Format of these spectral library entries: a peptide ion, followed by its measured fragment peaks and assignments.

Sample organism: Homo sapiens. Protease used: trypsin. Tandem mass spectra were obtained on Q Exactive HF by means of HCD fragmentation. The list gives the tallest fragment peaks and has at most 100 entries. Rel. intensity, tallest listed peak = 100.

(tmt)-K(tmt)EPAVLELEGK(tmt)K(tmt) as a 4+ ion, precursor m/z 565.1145
230.170 (100.00) (whole tag)
442.784 (52.54) (b4++)
344.741 (45.72)
428.786 (37.75)
358.739 (37.12) (b2++)
492.318 (32.66) (b5++)
613.381 (31.92) (b7++)
478.321 (31.21)
376.276 (25.03) (y1+)
700.773 (23.23)
230.176 (22.77)
548.861 (18.56) (b6++)
395.781 (15.73) (y3++)
280.220 (15.50)
407.265 (15.12) (b3++)
637.908 (13.77) (y7++)
110.072 (13.27)
248.181 (13.08)
516.844 (13.05) (y5++)
294.218 (11.80) (b1++)
581.366 (11.43) (y6++)
587.428 (10.97) (b1+)
169.097 (10.57)
716.471 (10.43) (b2+)
972.093 (10.33)
771.488 (10.29) (y10++)
460.302 (9.54) (y4++)
315.259 (9.48)
884.561 (9.47) (b4+)
343.253 (9.37)
343.261 (9.08)
636.436 (9.03)
633.429 (8.91)
315.266 (8.63)
790.555 (8.34) (y3+)
975.101 (8.06)
700.439 (7.92)
268.166 (7.90) (int(PAV))
983.630 (7.83) (b5+)
173.150 (7.45)
176.160 (6.86)
243.134 (6.81)
188.160 (6.68)
400.275 (6.66)
418.290 (6.66)
971.597 (6.66)
974.103 (6.48)
208.357 (6.45)
632.429 (6.37)
669.924 (6.07) (b8++)
856.563 (5.90) (a4+)
1161.724 (5.89) (y6+)
186.153 (5.81)
559.346 (5.73)
1004.598 (5.70)
919.597 (5.64) (y4+)
1386.849 (5.44)
762.473 (5.42)
875.556 (5.37)
1120.691 (5.16)
1225.757 (5.13) (b7+)
1032.682 (5.10) (y5+)
1119.689 (5.02)
971.092 (4.97)
687.443 (4.95) (y8++)
1385.844 (4.84)
208.350 (4.81)
561.355 (4.79)
1384.846 (4.78)
155.126 (4.65)
599.384 (4.55)
1117.683 (4.54)
877.565 (4.53)
215.139 (4.42)
635.438 (4.15)
874.555 (3.95)
764.479 (3.85)
175.156 (3.83)
1274.809 (3.76) (y7+)
688.476 (3.63) (a2+)
558.344 (3.58)
559.434 (3.54) (a1+)
955.634 (3.54) (a5+)
159.133 (3.51)
433.297 (3.47)
229.167 (3.44)
176.166 (3.38)
415.286 (3.38)
432.312 (3.36)
1116.683 (3.32)
156.123 (3.30)
695.768 (3.28)
476.238 (3.28)
1007.608 (3.27)
351.203 (3.25)
433.310 (3.22)
535.364 (3.21)
431.304 (3.20)
141.102 (3.19)
734.947 (3.06)
How sure: almost certain

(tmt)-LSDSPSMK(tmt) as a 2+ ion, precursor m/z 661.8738
230.170 (100.00) (whole tag)
545.313 (54.46) (b3+)
778.433 (29.44) (y5+)
691.401 (24.46) (y4+)
376.276 (24.31) (y1+)
315.259 (20.06) (a1+)
343.254 (18.01) (b1+)
632.345 (15.46) (b4+)
1168.620 (14.70)
980.493 (12.79) (y7+)
1165.613 (10.86)
507.316 (10.71) (y2+)
430.286 (8.76) (b2+)
816.430 (7.94) (b6+)
1164.614 (7.66)
173.150 (7.57)
1167.619 (7.34)
230.176 (7.15)
594.348 (6.54) (y3+)
186.153 (6.23)
188.160 (5.34)
1093.575 (5.12)
604.351 (5.02) (a4+)
473.328 (4.82)
629.892 (4.26)
176.160 (3.73)
893.461 (3.67) (y6+)
788.436 (3.62) (a6+)
965.482 (3.57)
402.291 (3.53) (a2+)
110.072 (3.50)
229.167 (3.19)
947.470 (3.05) (b7+)
185.092 (3.05) (int(SP))
248.187 (2.95)
248.181 (2.94)
537.282 (2.80)
1150.608 (2.72)
1104.658 (2.71)
175.156 (2.52)
760.422 (2.22) (y5-H2O+)
527.303 (2.22) (b3-H2O+)
919.476 (2.20) (a7+)
222.157 (2.19)
748.422 (2.12)
1147.598 (2.09)
155.126 (1.93)
798.419 (1.93) (b6-H2O+)
541.318 (1.91)
229.186 (1.86)
916.527 (1.77)
652.867 (1.77) (precursor-H2O++)
447.313 (1.70)
273.212 (1.67)
157.097 (1.65) (int(SP-CO))
317.202 (1.63)
448.297 (1.63)
624.314 (1.52)
489.359 (1.47)
718.466 (1.40)
384.296 (1.38)
623.317 (1.34)
544.310 (1.33)
646.867 (1.33)
883.509 (1.30)
533.275 (1.30)
1165.682 (1.28)
576.339 (1.28) (y3-H2O+)
1014.506 (1.27)
353.197 (1.26)
559.327 (1.25)
349.190 (1.21)
602.335 (1.20)
359.249 (1.19) (y1-NH3+)
659.391 (1.19)
1167.680 (1.14)
632.317 (1.14)
901.465 (1.12)
875.450 (1.12) (y6-H2O+)
687.390 (1.10)
729.399 (1.09) (b5+)
221.160 (1.08)
289.207 (1.04)
203.066 (1.03) (int(SD))
1101.653 (1.03)
175.119 (1.01)
159.139 (1.01)
176.166 (1.00)
How sure: almost certain

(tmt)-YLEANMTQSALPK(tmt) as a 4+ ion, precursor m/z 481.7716
473.328 (100.00) (y2+)
376.276 (57.48) (y1+)
820.440 (53.63) (b5+)
635.360 (45.10) (b3+)
230.170 (32.39) (whole tag)
237.168 (29.33) (y2++)
506.318 (25.19) (b2+)
393.233 (24.58) (b1+)
706.397 (23.83) (b4+)
230.176 (13.29)
384.296 (12.47)
951.480 (10.64) (b6+)
299.135 (8.32) (int(TQS-H2O))
198.087 (7.69) (int(QS-H2O))
365.239 (6.79) (a1+)
792.445 (6.53) (a5+)
607.365 (5.74) (a3+)
230.114 (5.02) (int(TQ))
846.455 (4.63)
323.217 (4.61)
181.061 (4.48)
312.101 (4.44)
472.325 (4.25)
208.423 (4.17)
186.087 (3.95) (int(AN))
1034.518 (3.94) (b7-H2O+)
120.081 (3.78)
586.412 (3.69) (y3+)
478.322 (3.64) (a2+)
1052.529 (3.64) (b7+)
282.108 (3.59)
199.071 (3.44)
518.253 (3.22)
475.346 (3.17)
269.124 (3.06)
923.485 (3.05) (a6+)
802.430 (2.97) (b5-H2O+)
803.410 (2.87) (b5-NH3+)
153.066 (2.79)
383.139 (2.74)
110.072 (2.74)
517.764 (2.73)
678.401 (2.66) (a4+)
526.275 (2.60)
688.384 (2.59) (b4-H2O+)
723.424 (2.45)
119.082 (2.43)
329.128 (2.40)
215.085 (2.33) (int(MT-H2O))
149.060 (2.32)
173.150 (2.16)
180.077 (2.08)
744.482 (2.02) (y5+)
185.127 (2.00) (int(AL))
375.272 (2.00)
248.181 (1.97)
208.429 (1.95)
229.064 (1.94)
252.098 (1.93)
526.769 (1.91)
476.244 (1.90)
317.146 (1.89) (int(TQS))
828.446 (1.86)
819.440 (1.86)
489.360 (1.77)
216.098 (1.77) (int(QS))
212.103 (1.75) (int(TQ-H2O))
176.166 (1.74)
787.481 (1.72)
359.249 (1.72) (y1-NH3+)
171.076 (1.70)
176.160 (1.64)
634.357 (1.54)
213.087 (1.51)
933.471 (1.47) (b6-H2O+)
281.124 (1.46)
319.210 (1.46)
195.076 (1.45)
238.082 (1.44)
170.092 (1.43)
246.090 (1.38) (int(NM))
188.160 (1.35)
236.666 (1.34)
229.167 (1.33)
224.103 (1.33)
616.301 (1.33)
353.702 (1.31)
1008.503 (1.30)
315.202 (1.29)
156.077 (1.28)
183.149 (1.26)
386.260 (1.26)
233.095 (1.23) (int(MT))
167.081 (1.23)
1024.533 (1.22) (a7+)
186.153 (1.22)
354.148 (1.20)
264.098 (1.18)
213.069 (1.18)
619.408 (1.17)
How sure: almost certain

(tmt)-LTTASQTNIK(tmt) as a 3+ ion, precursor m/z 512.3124
376.276 (100.00) (y1+)
230.170 (64.03) (whole tag)
545.350 (54.78) (b3+)
616.387 (50.08) (b4+)
489.360 (34.82) (y2+)
527.339 (29.51) (b3-H2O+)
444.302 (29.16) (b2+)
343.254 (25.69) (b1+)
603.403 (21.50) (y3+)
703.419 (20.41) (b5+)
685.408 (19.05) (b5-H2O+)
230.177 (16.36)
501.324 (14.06)
588.392 (12.26) (a4+)
315.259 (12.17) (a1+)
216.098 (12.02) (int(SQ))
704.450 (11.84) (y4+)
110.072 (10.61)
517.355 (10.02) (a3+)
586.377 (9.99) (y3-NH3+)
248.187 (9.29)
598.376 (9.17) (b4-H2O+)
864.459 (7.83)
255.168 (7.54)
675.426 (7.37) (a5+)
562.326 (7.32)
720.445 (6.84)
136.076 (6.58)
208.358 (6.57)
167.082 (6.50)
831.478 (6.41) (b6+)
185.127 (6.35)
499.344 (6.23)
426.291 (6.14) (b2-H2O+)
572.361 (5.65)
687.424 (5.52) (y4-NH3+)
384.297 (5.14)
120.081 (5.09)
181.061 (5.06)
400.275 (5.00)
173.150 (4.87)
213.087 (4.87)
198.087 (4.82) (int(SQ-H2O))
262.166 (4.82)
212.103 (4.77)
248.181 (4.76)
386.260 (4.60)
175.119 (4.34)
299.692 (4.17)
521.299 (4.06)
914.514 (4.03) (b7-H2O+)
153.066 (3.99)
483.314 (3.91)
351.721 (3.89)
141.066 (3.88)
813.466 (3.88) (b6-H2O+)
343.208 (3.85)
195.076 (3.70)
299.135 (3.69)
471.349 (3.63) (y2-H2O+)
200.139 (3.60)
282.109 (3.57)
264.098 (3.45)
185.092 (3.41)
331.254 (3.37)
186.153 (3.35)
359.249 (3.25) (y1-NH3+)
416.307 (3.16) (a2+)
208.376 (3.00)
393.240 (2.92)
238.082 (2.91)
229.167 (2.88)
803.483 (2.87) (a6+)
544.366 (2.86)
188.160 (2.68)
176.166 (2.67)
410.266 (2.67)
505.303 (2.66)
199.071 (2.61)
171.076 (2.53)
248.169 (2.49)
140.071 (2.45)
375.272 (2.39)
208.366 (2.38)
176.160 (2.38)
208.380 (2.36)
167.104 (2.30)
188.166 (2.27)
509.328 (2.23)
281.125 (2.19)
647.413 (2.16)
480.265 (2.14)
473.328 (2.12)
544.346 (2.09)
122.085 (2.05)
584.397 (2.03)
158.093 (1.97)
377.245 (1.96)
313.244 (1.93)
208.371 (1.91)
How sure: almost certain